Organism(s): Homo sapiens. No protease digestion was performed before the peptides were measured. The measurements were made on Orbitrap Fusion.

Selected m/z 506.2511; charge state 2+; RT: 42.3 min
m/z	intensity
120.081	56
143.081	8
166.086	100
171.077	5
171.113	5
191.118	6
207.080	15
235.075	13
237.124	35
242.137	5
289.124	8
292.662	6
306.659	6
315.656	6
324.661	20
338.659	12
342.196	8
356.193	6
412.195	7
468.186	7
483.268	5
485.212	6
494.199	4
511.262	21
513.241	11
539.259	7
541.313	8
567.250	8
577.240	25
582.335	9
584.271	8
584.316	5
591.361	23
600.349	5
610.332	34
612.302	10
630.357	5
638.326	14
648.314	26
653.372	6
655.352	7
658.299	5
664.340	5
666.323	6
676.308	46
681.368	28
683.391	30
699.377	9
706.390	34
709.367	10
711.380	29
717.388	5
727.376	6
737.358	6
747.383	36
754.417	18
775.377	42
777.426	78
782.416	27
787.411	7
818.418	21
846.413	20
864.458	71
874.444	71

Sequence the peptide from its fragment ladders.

The uncharged mass of the precursor at m/z 506.2511 (2+) is 1010.488 Da.

Start at 19.018 (water plus a proton) and follow the y series from the C-terminus:
y1 166.086: +147.068 = F
y2 237.124: +71.038 = A
y(n) 591.361: +354.237 = residues not identified by this step
y(n) 706.390: +115.029 = D
y(n) 777.426: +71.036 = A
y(n) 864.458: +87.032 = S
Mass difference, last y ion to MH+: 147.04 = M(+15.99)

b series (read from the N-terminus; start 1.007, a proton):
b2 235.075: +234.068 = a mass that would fit C + M, or M(+15.99) + S
b(n) 577.240: +342.165 = a mass that would fit R + W
b(n) 676.308: +99.068 = V
b(n) 775.377: +99.069 = V
b(n) 846.413: +71.036 = A
From: last b ion; to: whole peptide (MH+ - H2O); difference: 147.07 = F

b 577.240 plus y 591.361 differs from the neutral mass plus two protons by 156.10 = R

matched_peptide = M[Oxidation]SADRVVAF; calculated_mass = 1010.486 Da.

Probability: 99%
Assigned peaks: 166.086 y1 | 777.426 y7 | 864.458 y8 | 120.081 Imm-F | 676.308 b6 | 775.377 b7 | 747.383 a7 | 237.124 y2 | 706.390 y6 | 711.380 b7-CH4SO | 782.416 b8-CH4SO | 648.314 a6 | 577.240 b5 | 591.361 y5 | 818.418 a8 | 846.413 b8 | 207.080 a2 | 235.075 b2 | 338.659 b6++ | 513.241 b5-CH4SO | 289.124 b5++ | 658.299 b6-H2O | 171.113 VA internal | 171.077 b2-CH4SO